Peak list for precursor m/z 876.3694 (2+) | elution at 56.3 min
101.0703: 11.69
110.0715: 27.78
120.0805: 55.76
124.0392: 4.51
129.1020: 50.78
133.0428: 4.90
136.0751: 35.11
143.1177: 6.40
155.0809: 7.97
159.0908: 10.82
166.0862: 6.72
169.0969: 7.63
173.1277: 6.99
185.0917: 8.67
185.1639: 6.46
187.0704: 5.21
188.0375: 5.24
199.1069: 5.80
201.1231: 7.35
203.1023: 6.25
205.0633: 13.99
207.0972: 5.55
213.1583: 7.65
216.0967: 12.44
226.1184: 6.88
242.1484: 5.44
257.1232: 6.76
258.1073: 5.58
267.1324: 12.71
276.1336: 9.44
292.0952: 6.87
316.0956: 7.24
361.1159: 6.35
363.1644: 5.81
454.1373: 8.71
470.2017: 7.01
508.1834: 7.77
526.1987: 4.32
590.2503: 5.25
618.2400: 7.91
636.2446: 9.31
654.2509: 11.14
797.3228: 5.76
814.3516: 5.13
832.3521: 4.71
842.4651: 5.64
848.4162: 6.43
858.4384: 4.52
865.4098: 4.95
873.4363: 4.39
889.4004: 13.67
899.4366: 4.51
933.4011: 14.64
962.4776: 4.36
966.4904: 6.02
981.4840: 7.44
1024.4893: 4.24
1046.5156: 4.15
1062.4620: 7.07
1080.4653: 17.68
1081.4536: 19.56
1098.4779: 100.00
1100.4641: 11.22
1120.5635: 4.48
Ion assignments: y1+ at 166.0862, y2+ at 267.1324, y12+ at 1098.4779, b2+ at 205.0633, b3+ at 292.0952, b5+ at 526.1987, b6+ at 654.2509, y3-H2O+ at 363.1644, y12-H2O+ at 1080.4653, b4-H2O+ at 361.1159, b5-H2O+ at 508.1834, b6-CH4SO+ at 590.2503, b6-H2O+ at 636.2446, internal GSA at 216.0967, Q immonium at 101.0703, F immonium at 120.0805
Proposed sequence: GM[Oxidation]SSFQPGFGSAGGSNTF
Est. probability: 90%
Could also be: nothing close
Formula: C75H106N20O27S
Monoisotopic mass: 1750.7257 Da
Bonds covered: 6 of 17
Protein match: Keratin, type II cytoskeletal 8 (Krt8, P11679)
Taxon: Mus musculus

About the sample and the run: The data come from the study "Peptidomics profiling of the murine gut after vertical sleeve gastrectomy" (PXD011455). Sample organism: Mus musculus. Keep in mind that nobody digested this sample with a protease before measuring it. These spectra were measured on Q Exactive.